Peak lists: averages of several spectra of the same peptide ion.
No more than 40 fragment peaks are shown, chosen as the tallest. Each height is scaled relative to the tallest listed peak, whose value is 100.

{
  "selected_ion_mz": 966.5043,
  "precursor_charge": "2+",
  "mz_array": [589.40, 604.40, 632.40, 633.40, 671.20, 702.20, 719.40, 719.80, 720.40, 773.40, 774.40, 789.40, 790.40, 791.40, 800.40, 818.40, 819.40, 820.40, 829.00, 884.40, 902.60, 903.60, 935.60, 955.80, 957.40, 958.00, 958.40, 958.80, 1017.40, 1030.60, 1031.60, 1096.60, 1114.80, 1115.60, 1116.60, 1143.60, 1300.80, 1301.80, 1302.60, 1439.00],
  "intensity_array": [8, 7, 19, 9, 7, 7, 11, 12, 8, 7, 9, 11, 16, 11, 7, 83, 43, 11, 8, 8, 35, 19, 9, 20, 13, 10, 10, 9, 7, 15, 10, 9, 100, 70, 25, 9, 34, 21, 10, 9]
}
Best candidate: IYFAHWPDLSLGSAQVK (confidence 0.99)
Calculated mass: 1930.9941 Da
Intensity explained: 64%
Backbone bonds with an ion: 6 of 16
Peaks accounted for:
| m/z | ion |
|---|---|
| 589.40 | y6 |
| 604.40 | a5 |
| 632.40 | b5 |
| 633.40 | b5 isotope |
| 719.40 | y13++ |
| 789.40 | y8 |
| 790.40 | a6 |
| 800.40 | b6-H2O |
| 818.40 | b6 |
| 819.40 | b6 isotope |
| 902.60 | y9 |
| 903.60 | y9 isotope |
| 957.40 | precursor-H2O++ |
| 1030.60 | b8 |
| 1031.60 | b8 isotope |
| 1096.60 | y11-H2O |
| 1114.80 | y11 |
| 1143.60 | b9 |
| 1300.80 | y12 |
| 1301.80 | y12 isotope |

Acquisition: The sample is from Danio rerio. Precursor fragmentation: CID. Fragment m/z values are accurate only to about 0.5.